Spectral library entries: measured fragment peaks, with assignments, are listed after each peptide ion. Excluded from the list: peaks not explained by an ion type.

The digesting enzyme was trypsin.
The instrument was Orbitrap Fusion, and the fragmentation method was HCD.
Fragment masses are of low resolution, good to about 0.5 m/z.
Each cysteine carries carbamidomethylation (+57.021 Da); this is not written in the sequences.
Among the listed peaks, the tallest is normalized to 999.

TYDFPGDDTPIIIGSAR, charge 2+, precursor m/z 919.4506
175.18   178 y1
237.07   308 a2
265.09   154 b2
380.18   999 b3
381.17   145 b3 M+1
390.17   165 y4
499.22   148 a4
503.22   129 y5
606.22   125 b5-H2O
616.36   105 y6
656.70   374 y13++
826.49   390 y8
827.42   185 y8 M+1
927.68   286 y9
928.52   122 y9 M+1
1024.58   145 y10-H2O
1157.59   124 y11
1311.64   654 y13
Reliability: 0.99